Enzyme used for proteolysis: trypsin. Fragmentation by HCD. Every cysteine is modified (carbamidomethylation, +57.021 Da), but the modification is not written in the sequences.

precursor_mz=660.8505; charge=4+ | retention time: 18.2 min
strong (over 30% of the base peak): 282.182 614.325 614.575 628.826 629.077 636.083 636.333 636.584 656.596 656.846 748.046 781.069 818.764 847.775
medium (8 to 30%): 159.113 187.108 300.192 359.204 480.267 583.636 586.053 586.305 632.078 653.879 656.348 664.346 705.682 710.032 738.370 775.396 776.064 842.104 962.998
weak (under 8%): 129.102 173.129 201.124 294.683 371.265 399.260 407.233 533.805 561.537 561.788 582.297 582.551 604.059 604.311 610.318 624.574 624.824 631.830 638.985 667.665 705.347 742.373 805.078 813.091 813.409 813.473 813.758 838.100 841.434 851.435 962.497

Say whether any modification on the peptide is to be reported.
None to report.

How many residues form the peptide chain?
Its length is 21 residues.

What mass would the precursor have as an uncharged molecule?
First m/z − 1.00728, then × 4: 2639.373 Da.

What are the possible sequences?
1) VSIVNHLEFLRDEELEERREK (prob. 0.99)

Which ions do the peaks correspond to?
294.683 y4(2+), 359.204 y5(2+), 480.267 y7(2+), 583.636 y13(3+), 664.346 y15(3+), 710.032 y16(3+), 748.046 y17(3+), 781.069 y18(3+), 586.053 y18(4+), 818.764 y19(3+), 614.325 y19(4+), 847.775 y20(3+), 636.083 y20(4+), 187.108 b2, 300.192 b3, 399.260 b4, 841.434 b14(2+), 962.497 b16(2+), 129.102 y1-H2O, 282.182 b3-H2O, 159.113 a2, 371.265 a4, 656.348 prec-H2O(4+), 656.596 prec-NH3(4+), 173.129 internal SI-CO, 201.124 internal SI, 586.305 y18(4+)+i, 614.575 y19(4+)+i, 636.333 y20(4+)+i, 636.584 y20(4+)+2i, 656.846 prec-NH3(4+)+i, 962.998 b16(2+)+i